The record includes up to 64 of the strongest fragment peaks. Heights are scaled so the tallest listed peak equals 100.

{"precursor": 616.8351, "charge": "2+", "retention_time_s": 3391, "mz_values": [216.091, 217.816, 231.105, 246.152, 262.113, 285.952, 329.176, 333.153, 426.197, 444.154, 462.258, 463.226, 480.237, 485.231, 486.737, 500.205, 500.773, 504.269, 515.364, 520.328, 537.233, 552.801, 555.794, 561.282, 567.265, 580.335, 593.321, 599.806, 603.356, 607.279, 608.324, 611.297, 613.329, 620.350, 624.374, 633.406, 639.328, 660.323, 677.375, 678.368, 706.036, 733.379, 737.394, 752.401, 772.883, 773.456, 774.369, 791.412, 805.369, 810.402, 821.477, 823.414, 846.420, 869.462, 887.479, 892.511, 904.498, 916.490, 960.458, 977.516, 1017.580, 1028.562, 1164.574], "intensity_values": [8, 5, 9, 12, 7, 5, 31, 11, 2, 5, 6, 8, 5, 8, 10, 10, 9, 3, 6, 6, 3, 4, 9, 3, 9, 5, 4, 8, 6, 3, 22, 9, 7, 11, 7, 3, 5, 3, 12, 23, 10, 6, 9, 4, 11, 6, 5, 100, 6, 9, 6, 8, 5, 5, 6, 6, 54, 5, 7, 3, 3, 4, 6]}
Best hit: TNILNGLNFAR
Reliability: 99%
Molecular formula: C54H89N17O16; Error: -9.5 ppm; Share of listed intensity explained: 45%; Cleavages seen: 6 of 10
Interpreted peaks:
ion	m/z
y2	246.152
y5	620.350
y6	677.375
y7	791.412
y8	904.498
y9	1017.580
b3	329.176
b6	613.329
y8-NH3	887.479
parent-NH3 2+	608.324
int(NFA)	333.153

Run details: Enzyme: trypsin.